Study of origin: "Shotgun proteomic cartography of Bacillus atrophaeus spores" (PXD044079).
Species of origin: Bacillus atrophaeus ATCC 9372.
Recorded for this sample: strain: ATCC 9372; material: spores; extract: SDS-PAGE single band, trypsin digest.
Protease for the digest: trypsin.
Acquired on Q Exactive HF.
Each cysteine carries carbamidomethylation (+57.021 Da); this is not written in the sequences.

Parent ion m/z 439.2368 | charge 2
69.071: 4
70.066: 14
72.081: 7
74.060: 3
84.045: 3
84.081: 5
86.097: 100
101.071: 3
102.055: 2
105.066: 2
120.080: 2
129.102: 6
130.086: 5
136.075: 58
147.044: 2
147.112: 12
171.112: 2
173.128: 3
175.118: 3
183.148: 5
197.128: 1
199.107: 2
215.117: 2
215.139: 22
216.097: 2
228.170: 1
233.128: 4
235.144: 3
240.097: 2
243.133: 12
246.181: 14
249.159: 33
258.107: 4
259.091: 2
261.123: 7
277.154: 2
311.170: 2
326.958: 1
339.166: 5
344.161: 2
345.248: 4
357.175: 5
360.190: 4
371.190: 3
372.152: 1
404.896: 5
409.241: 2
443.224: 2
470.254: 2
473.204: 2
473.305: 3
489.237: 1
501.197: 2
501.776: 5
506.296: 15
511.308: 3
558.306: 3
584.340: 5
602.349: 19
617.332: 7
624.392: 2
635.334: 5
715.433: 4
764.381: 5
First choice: IEEPYVK (0.99)
Calculated mass: 876.4593 Da; Precursor mass error: -0.3 ppm; Backbone bonds with an ion: 6 of 6; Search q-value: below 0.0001; Source protein: Elongation factor 4 (lepA, A0ABM5LZF6); Residues: 409-415; Taxon: Bacillus atrophaeus; Precursor neutral mass: 876.459 Da; Order not shown by the fragments: none
Marked peaks:
70.066  imm. P
72.081  imm. V
84.045  imm. E-18
84.081  imm. K-17
86.097  imm. L/I
102.055  imm. E
129.102  y1-18
130.086  y1-17
136.075  imm. Y
147.112  y1
215.139  a2
228.170  y2-18
233.128  internal-PY-28
243.133  b2
246.181  y2
259.091  internal-EE
261.123  internal-PY
360.190  internal-PYV
409.241  y3
506.296  y4
617.332  y5-18
635.334  y5
764.381  y6
Likely co-fragmented peptide: YIEQVVK (2+, m/z 439.75): b2 277.154, y3 345.248, y4 473.305, y5 602.349, y6 715.433